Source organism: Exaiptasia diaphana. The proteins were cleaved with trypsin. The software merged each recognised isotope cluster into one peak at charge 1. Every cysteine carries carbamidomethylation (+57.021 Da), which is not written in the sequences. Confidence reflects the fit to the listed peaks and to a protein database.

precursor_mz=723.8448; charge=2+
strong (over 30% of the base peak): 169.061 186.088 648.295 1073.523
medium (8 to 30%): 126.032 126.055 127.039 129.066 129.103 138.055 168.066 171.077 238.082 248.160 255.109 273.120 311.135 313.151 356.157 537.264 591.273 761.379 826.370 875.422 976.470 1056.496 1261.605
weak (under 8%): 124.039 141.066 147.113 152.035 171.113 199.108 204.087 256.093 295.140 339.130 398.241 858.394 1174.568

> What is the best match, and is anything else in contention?
GQSTPTNLGNNDTK - confident

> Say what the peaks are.
mz,ion
147.113,y1
248.160,y2
591.273,y5
648.295,y6
761.379,y7
875.422,y8
976.470,y9
1073.523,y10
537.264,y10++
1174.568,y11
1261.605,y12
186.088,b2
273.120,b3
129.103,y1-H2O
858.394,y8-NH3
1056.496,y10-NH3
169.061,b2-NH3
255.109,b3-H2O
256.093,b3-NH3
356.157,b4-H2O
171.113,internal-LG
199.108,internal-TP
295.140,internal-PTN-H2O
313.151,internal-PTN

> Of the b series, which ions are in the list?
b2 and b3.